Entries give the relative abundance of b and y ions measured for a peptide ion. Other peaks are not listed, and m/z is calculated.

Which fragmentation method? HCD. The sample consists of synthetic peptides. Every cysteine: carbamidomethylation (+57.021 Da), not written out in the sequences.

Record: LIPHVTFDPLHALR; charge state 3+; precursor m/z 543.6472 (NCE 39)
```text
Peak: 175.119 / 360 [y(1)]
Peak: 227.175 / 80 [b(2)]
Peak: 248.653 / 669 [y(4)++]
Peak: 288.203 / 130 [y(2)]
Peak: 305.195 / 90 [y(5)++]
Peak: 353.722 / 559 [y(6)++]
Peak: 359.240 / 619 [y(3)]
Peak: 411.235 / 80 [y(7)++]
Peak: 484.769 / 50 [y(8)++]
Peak: 496.299 / 999 [y(4)]
Peak: 535.293 / 90 [y(9)++]
Peak: 560.355 / 10 [b(5)]
Peak: 584.827 / 40 [y(10)++]
Peak: 609.383 / 200 [y(5)]
Peak: 653.357 / 30 [y(11)++]
Peak: 706.436 / 909 [y(6)]
Peak: 821.463 / 100 [y(7)]
Peak: 923.499 / 10 [b(8)]
Peak: 968.531 / 80 [y(8)]
Peak: 1069.579 / 160 [y(9)]
Peak: 1168.647 / 80 [y(10)]
```

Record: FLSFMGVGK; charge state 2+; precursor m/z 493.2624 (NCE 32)
```text
Peak: 147.113 / 40 [y(1)]
Peak: 204.134 / 190 [y(2)]
Peak: 261.160 / 220 [b(2)]
Peak: 303.203 / 80 [y(3)]
Peak: 348.192 / 30 [b(3)]
Peak: 360.224 / 210 [y(4)]
Peak: 491.265 / 180 [y(5)]
Peak: 638.333 / 140 [y(6)]
Peak: 725.365 / 999 [y(7)]
Peak: 838.449 / 160 [y(8)]
```

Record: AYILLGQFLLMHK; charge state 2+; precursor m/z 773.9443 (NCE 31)
```text
Peak: 147.113 / 90 [y(1)]
Peak: 235.108 / 869 [b(2)]
Peak: 284.172 / 280 [y(2)]
Peak: 348.192 / 999 [b(3)]
Peak: 415.212 / 220 [y(3)]
Peak: 461.276 / 300 [b(4)]
Peak: 487.268 / 30 [y(8)++]
Peak: 528.296 / 160 [y(4)]
Peak: 543.810 / 50 [y(9)++]
Peak: 574.360 / 30 [b(5)]
Peak: 600.352 / 60 [y(10)++]
Peak: 631.381 / 20 [b(6)]
Peak: 641.380 / 90 [y(5)]
Peak: 656.894 / 50 [y(11)++]
Peak: 788.449 / 130 [y(6)]
Peak: 906.508 / 30 [b(8)]
Peak: 916.507 / 90 [y(7)]
Peak: 973.529 / 829 [y(8)]
Peak: 1019.592 / 30 [b(9)]
Peak: 1086.613 / 450 [y(9)]
Peak: 1199.697 / 300 [y(10)]
Peak: 1312.781 / 70 [y(11)]
```

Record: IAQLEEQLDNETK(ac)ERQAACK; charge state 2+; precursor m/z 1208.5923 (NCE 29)
```text
Peak: 147.113 / 60 [y(1)]
Peak: 185.128 / 100 [b(2)]
Peak: 307.143 / 649 [y(2)]
Peak: 313.187 / 999 [b(3)]
Peak: 378.181 / 350 [y(3)]
Peak: 426.271 / 330 [b(4)]
Peak: 449.218 / 310 [y(4)]
Peak: 555.314 / 290 [b(5)]
Peak: 684.356 / 260 [b(6)]
Peak: 733.377 / 430 [y(6)]
Peak: 812.415 / 470 [b(7)]
Peak: 862.420 / 310 [y(7)]
Peak: 866.918 / 130 [y(14)++]
Peak: 925.499 / 160 [b(8)]
Peak: 931.439 / 330 [y(15)++]
Peak: 995.960 / 140 [y(16)++]
Peak: 1032.526 / 270 [y(8)]
Peak: 1040.526 / 160 [b(9)]
Peak: 1052.502 / 360 [y(17)++]
Peak: 1116.532 / 350 [y(18)++]
Peak: 1133.573 / 529 [y(9)]
Peak: 1152.050 / 110 [y(19)++]
Peak: 1262.616 / 130 [y(10)]
Peak: 1376.659 / 719 [y(11)]
Peak: 1491.686 / 529 [y(12)]
Peak: 1604.770 / 320 [y(13)]
Peak: 1732.828 / 120 [y(14)]
Peak: 1861.871 / 100 [y(15)]
```

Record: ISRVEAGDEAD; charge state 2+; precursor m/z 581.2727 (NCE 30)
```text
Peak: 134.045 / 270 [y(1)]
Peak: 201.123 / 40 [b(2)]
Peak: 205.082 / 460 [y(2)]
Peak: 334.124 / 20 [y(3)]
Peak: 357.224 / 60 [b(3)]
Peak: 414.714 / 330 [b(8)++]
Peak: 456.293 / 50 [b(4)]
Peak: 479.235 / 460 [b(9)++]
Peak: 506.173 / 20 [y(5)]
Peak: 514.754 / 100 [b(10)++]
Peak: 577.210 / 20 [y(6)]
Peak: 585.336 / 240 [b(5)]
Peak: 656.373 / 200 [b(6)]
Peak: 713.394 / 160 [b(7)]
Peak: 828.421 / 599 [b(8)]
Peak: 957.464 / 999 [b(9)]
Peak: 1028.501 / 130 [b(10)]
Peak: 1048.454 / 40 [y(10)]
```

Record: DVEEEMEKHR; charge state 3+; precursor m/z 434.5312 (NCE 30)
```text
Peak: 175.119 / 484 [y(1)]
Peak: 215.103 / 288 [b(2)]
Peak: 312.178 / 605 [y(2)]
Peak: 350.682 / 227 [y(5)++]
Peak: 415.203 / 318 [y(6)++]
Peak: 440.273 / 484 [y(3)]
Peak: 479.724 / 348 [y(7)++]
Peak: 544.245 / 999 [y(8)++]
Peak: 569.315 / 575 [y(4)]
Peak: 700.356 / 379 [y(5)]
Peak: 829.398 / 409 [y(6)]
Peak: 958.441 / 15 [y(7)]
```

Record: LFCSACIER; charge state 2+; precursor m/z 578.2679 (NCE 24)
```text
Peak: 175.119 / 40 [y(1)]
Peak: 261.160 / 260 [b(2)]
Peak: 304.162 / 40 [y(2)]
Peak: 417.246 / 30 [y(3)]
Peak: 421.190 / 130 [b(3)]
Peak: 448.192 / 400 [y(7)++]
Peak: 521.726 / 170 [y(8)++]
Peak: 577.276 / 110 [y(4)]
Peak: 579.260 / 20 [b(5)]
Peak: 648.313 / 130 [y(5)]
Peak: 735.345 / 440 [y(6)]
Peak: 895.376 / 999 [y(7)]
Peak: 1042.444 / 80 [y(8)]
```

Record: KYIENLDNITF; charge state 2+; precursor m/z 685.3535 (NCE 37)
```text
Peak: 166.086 / 999 [y(1)]
Peak: 267.134 / 949 [y(2)]
Peak: 292.166 / 100 [b(2)]
Peak: 324.671 / 10 [b(5)++]
Peak: 405.250 / 250 [b(3)]
Peak: 534.292 / 150 [b(4)]
Peak: 552.290 / 20 [b(9)++]
Peak: 602.814 / 10 [b(10)++]
Peak: 648.335 / 160 [b(5)]
Peak: 761.419 / 150 [b(6)]
Peak: 876.446 / 270 [b(7)]
Peak: 990.489 / 350 [b(8)]
Peak: 1103.573 / 60 [b(9)]
```

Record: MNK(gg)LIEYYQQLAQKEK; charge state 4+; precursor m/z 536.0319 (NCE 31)
```text
Peak: 147.113 / 120 [y(1)]
Peak: 244.618 / 30 [b(3)++]
Peak: 246.091 / 90 [b(2)]
Peak: 276.155 / 70 [y(2)]
Peak: 301.160 / 70 [b(4)++]
Peak: 302.177 / 10 [y(5)++]
Peak: 357.702 / 20 [b(5)++]
Peak: 358.719 / 10 [y(6)++]
Peak: 379.208 / 40 [y(9)+++]
Peak: 404.250 / 110 [y(3)]
Peak: 422.223 / 30 [b(6)++]
Peak: 422.748 / 40 [y(7)++]
Peak: 433.563 / 60 [y(10)+++]
Peak: 486.777 / 150 [y(8)++]
Peak: 488.229 / 160 [b(3)]
Peak: 503.755 / 10 [b(7)++]
Peak: 532.309 / 110 [y(4)]
Peak: 568.309 / 629 [y(9)++]
Peak: 601.313 / 509 [b(4)]
Peak: 603.346 / 320 [y(5)]
Peak: 632.679 / 60 [y(14)+++]
Peak: 649.841 / 819 [y(10)++]
Peak: 670.693 / 50 [y(15)+++]
Peak: 714.362 / 999 [y(11)++]
Peak: 716.430 / 210 [y(6)]
Peak: 770.904 / 290 [y(12)++]
Peak: 827.446 / 180 [y(13)++]
Peak: 843.439 / 80 [b(6)]
Peak: 844.489 / 200 [y(7)]
Peak: 972.547 / 120 [y(8)]
Peak: 1006.503 / 30 [b(7)]
Peak: 1135.611 / 60 [y(9)]
Peak: 1298.674 / 20 [y(10)]
```

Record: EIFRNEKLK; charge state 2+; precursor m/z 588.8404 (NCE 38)
```text
Peak: 147.113 / 709 [y(1)]
Peak: 243.134 / 90 [b(2)]
Peak: 260.197 / 280 [y(2)]
Peak: 515.788 / 230 [b(8)++]
Peak: 546.303 / 130 [b(4)]
Peak: 631.377 / 80 [y(5)]
Peak: 660.346 / 90 [b(5)]
Peak: 789.389 / 320 [b(6)]
Peak: 917.484 / 999 [b(7)]
Peak: 934.547 / 140 [y(7)]
Peak: 1030.568 / 120 [b(8)]
```

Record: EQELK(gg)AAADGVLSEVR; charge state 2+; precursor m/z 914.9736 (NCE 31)
```text
Peak: 175.119 / 80 [y(1)]
Peak: 258.108 / 100 [b(2)]
Peak: 274.187 / 50 [y(2)]
Peak: 387.151 / 200 [b(3)]
Peak: 490.262 / 120 [y(4)]
Peak: 500.235 / 60 [b(4)]
Peak: 603.346 / 130 [y(5)]
Peak: 613.804 / 30 [b(11)++]
Peak: 665.360 / 110 [y(12)++]
Peak: 721.902 / 70 [y(13)++]
Peak: 742.373 / 70 [b(5)]
Peak: 759.436 / 380 [y(7)]
Peak: 813.410 / 50 [b(6)]
Peak: 874.463 / 240 [y(8)]
Peak: 884.447 / 40 [b(7)]
Peak: 945.500 / 440 [y(9)]
Peak: 1016.537 / 669 [y(10)]
Peak: 1087.574 / 999 [y(11)]
Peak: 1329.712 / 270 [y(12)]
Peak: 1442.796 / 80 [y(13)]
Peak: 1571.839 / 50 [y(14)]
```